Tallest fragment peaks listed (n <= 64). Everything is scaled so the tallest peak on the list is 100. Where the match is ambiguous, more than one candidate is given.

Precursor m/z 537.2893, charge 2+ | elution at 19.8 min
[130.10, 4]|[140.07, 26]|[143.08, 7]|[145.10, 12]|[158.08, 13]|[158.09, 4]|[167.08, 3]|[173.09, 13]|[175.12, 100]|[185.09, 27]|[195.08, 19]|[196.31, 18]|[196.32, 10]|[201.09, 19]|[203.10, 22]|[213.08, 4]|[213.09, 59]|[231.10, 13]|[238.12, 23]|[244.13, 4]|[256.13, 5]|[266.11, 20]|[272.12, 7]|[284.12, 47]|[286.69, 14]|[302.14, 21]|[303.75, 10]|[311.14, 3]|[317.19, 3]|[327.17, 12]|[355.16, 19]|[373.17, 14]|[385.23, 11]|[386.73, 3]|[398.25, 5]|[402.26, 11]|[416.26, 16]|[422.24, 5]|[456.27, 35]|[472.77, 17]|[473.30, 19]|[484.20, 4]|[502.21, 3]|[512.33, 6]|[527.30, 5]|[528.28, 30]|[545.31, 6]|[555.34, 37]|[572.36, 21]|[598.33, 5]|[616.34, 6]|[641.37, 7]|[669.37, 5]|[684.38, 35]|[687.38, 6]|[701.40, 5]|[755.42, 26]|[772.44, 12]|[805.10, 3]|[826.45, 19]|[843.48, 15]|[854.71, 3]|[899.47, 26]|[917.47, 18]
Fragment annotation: 143.08 (int AA), 145.10 (int TA-CO), 158.09 (y1-NH3+), 173.09 (int TA), 175.12 (y1+), 201.09 (int AE), 203.10 (a2+), 213.09 (b2-H2O+), 231.10 (b2+), 244.13 (int TAA), 272.12 (int AAE), 284.12 (b3-H2O+), 286.69 (y5++), 302.14 (b3+), 355.16 (b4-H2O+), 373.17 (b4+), 385.23 (y3-NH3+), 386.73 (y7++), 398.25 (int VAAR), 402.26 (y3+), 422.24 (y8++), 456.27 (y4-NH3+), 472.77 (y9++), 473.30 (y4+), 484.20 (b5-H2O+), 502.21 (b5+), 528.28 (parent-H2O++), 555.34 (y5-NH3+), 572.36 (y5+), 684.38 (y6-NH3+), 701.40 (y6+), 755.42 (y7-NH3+), 772.44 (y7+), 826.45 (y8-NH3+), 843.48 (y8+), 899.47 (b9+)
Matches:
#1 ETAAEVAARR: 99%
Mods: none; Chemical formula: C43H76N16O16; Mass error: +1.4 ppm; Matched intensity: 71%; Species: Equus caballus; Neutral mass: 1072.564 Da

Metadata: The sample was obtained from Equus caballus. Sample details: material: dental pulp of cheek tooth; extract: guanidine hydrochloride extract. The protease used was trypsin. The measurements were made on Q Exactive HF.